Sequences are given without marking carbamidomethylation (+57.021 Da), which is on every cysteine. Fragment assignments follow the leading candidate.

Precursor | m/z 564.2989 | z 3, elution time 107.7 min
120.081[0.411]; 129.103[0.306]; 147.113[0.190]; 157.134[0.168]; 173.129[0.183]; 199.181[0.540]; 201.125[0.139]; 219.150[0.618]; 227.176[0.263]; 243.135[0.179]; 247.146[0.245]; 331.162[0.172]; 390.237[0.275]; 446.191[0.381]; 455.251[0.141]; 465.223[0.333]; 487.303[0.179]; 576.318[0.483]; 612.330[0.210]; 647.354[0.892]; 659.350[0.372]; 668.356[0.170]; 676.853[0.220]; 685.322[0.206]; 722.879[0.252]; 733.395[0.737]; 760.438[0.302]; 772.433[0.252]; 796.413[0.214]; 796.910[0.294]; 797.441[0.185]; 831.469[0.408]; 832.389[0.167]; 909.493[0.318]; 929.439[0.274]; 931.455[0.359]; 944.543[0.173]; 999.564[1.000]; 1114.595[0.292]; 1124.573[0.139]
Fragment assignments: [(147.11, "y1"), (390.24, "y4"), (576.32, "y5"), (647.35, "y6"), (760.44, "y7"), (831.47, "y8"), (999.56, "y10"), (1114.60, "y11"), (722.88, "y14++"), (796.41, "y15++"), (247.15, "b2"), (931.46, "b9"), (129.10, "y1-H2O"), (219.15, "a2"), (331.16, "internal-N(deam)SK"), (446.19, "internal-N(deam)SKD"), (120.08, "imm F"), (796.91, "y15++ isotope")]
First choice: VFN(deam)SKDPAAIAWGSVK
Confidence: fairly high, 95%
Other possibilities: none
Mods: deamidation on N3
Theoretical neutral mass: 1689.8726 Da
Matched intensity: 56%
Neutral mass: 1689.875 Da

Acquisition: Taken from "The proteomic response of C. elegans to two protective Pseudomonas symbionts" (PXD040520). The sample comes from Caenorhabditis elegans. Conditions of this sample: material: whole body; genotype: wild type; treatment: Escherichia coli OP50 (control); time: 12 h post L4 (young adult); medium: peptone-free medium plates. Proteins were proteolysed with trypsin. The fragmentation method was HCD, and the measurements were made on Orbitrap Fusion Lumos.